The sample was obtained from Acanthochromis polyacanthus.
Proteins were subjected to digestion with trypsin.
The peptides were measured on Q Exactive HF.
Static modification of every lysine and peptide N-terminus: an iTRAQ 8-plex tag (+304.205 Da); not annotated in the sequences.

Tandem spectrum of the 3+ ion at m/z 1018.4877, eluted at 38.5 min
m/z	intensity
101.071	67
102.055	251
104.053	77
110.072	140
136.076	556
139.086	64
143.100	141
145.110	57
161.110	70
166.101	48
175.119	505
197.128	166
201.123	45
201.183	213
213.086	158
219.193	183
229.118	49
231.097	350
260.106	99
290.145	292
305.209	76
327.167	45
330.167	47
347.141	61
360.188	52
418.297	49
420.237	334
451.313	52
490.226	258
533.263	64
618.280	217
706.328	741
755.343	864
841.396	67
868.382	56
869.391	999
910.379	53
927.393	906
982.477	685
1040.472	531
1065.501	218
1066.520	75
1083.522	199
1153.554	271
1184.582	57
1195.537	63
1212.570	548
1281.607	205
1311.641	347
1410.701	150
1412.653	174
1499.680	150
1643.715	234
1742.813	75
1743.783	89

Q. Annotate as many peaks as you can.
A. 101.071 immonium Q; 102.055 immonium E; 104.053 immonium M; 110.072 immonium H; 136.076 immonium Y; 175.119 y(1); 201.123 internal EV-CO; 213.086 internal TE-H2O; 229.118 internal EV; 231.097 internal TE; 260.106 internal MQ; 290.145 y(2); 305.209 tag ion; 330.167 internal TEV; 420.237 b(1); 490.226 y(4); 618.280 y(5); 706.328 b(4); 755.343 y(6); 841.396 a(5); 869.391 b(5); 910.379 y(8)-NH3; 927.393 y(8); 982.477 b(6); 1040.472 y(9); 1065.501 b(7)-H2O; 1083.522 b(7); 1153.554 y(10); 1195.537 b(8)-NH3; 1212.570 b(8); 1281.607 y(11); 1311.641 b(9); 1410.701 b(10); 1412.653 y(12); 1499.680 y(13); 1643.715 y(15); 1742.813 y(16)

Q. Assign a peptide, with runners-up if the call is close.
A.
- DGNDYITEVVGSSMQLIGDHQAEDR 99%